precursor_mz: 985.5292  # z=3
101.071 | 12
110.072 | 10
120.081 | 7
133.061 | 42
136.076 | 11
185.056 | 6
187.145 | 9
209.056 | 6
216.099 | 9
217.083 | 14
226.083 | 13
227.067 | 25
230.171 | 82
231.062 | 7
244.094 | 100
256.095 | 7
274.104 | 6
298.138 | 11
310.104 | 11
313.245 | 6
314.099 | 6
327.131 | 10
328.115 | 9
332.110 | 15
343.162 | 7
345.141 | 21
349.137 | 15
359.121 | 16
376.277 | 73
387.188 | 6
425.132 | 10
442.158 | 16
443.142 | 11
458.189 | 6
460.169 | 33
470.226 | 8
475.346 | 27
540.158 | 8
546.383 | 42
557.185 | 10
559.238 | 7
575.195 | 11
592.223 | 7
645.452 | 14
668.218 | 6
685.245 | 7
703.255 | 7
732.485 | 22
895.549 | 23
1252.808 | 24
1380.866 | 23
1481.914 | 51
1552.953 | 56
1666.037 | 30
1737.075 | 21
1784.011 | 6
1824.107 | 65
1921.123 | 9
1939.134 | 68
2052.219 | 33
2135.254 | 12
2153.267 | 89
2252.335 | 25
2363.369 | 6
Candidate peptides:
- DQTDDQVTIDSALATQK[TMT6plex]YSVAVK[TMT6plex] [0.99]
Chemical formula: C122[13C]8H214N30[15N]2O45
Bonds covered: 21 of 22
From protein: Isocitrate dehydrogenase [NADP], mitochondrial (IDH2, P48735)
Neutral mass: 2953.566 Da
Fragment annotation:
immonium Q 101.071
immonium Y 136.076
a2 216.099
internal TD 217.083
b2-H2O 226.083
b2-NH3 227.067
tag ion 230.171
internal DD 231.062
b2 244.094
internal DSA-H2O 256.095
internal DSA 274.104
internal TDD-H2O 314.099
b3-H2O 327.131
b3-NH3 328.115
internal TDD 332.110
internal DQV 343.162
b3 345.141
internal DDQ 359.121
y1 376.277
internal IDSA 387.188
b4-H2O 442.158
b4-NH3 443.142
internal DDQV 458.189
b4 460.169
y2 475.346
y3 546.383
b5-H2O 557.185
b5 575.195
y4 645.452
b6-H2O 685.245
b6 703.255
y5 732.485
y6 895.549
y7 1252.808
y8 1380.866
y9 1481.914
y10 1552.953
y11 1666.037
y12 1737.075
y13 1824.107
y14-H2O 1921.123
y14 1939.134
y15 2052.219
y16-H2O 2135.254
y16 2153.267
y17 2252.335
y18-NH3 2363.369

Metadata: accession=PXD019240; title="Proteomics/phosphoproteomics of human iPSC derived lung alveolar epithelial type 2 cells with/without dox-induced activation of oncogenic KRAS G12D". Species of origin: Homo sapiens. The sample: strain: iPSC line with NKX2-1 GFP and SFTPC tdTomato reporters; material: iPSC-derived alveolar epithelial type 2 cells; genotype: doxycycline-inducible KRAS G12D in AAVS1; extract: whole proteome; tmt mix: doxycycline vs vehicle. Digestion: trypsin. Tandem mass spectra were obtained on Q Exactive HF-X. Fragment peaks have been charge-reduced to 1+ wherever their charge could be determined.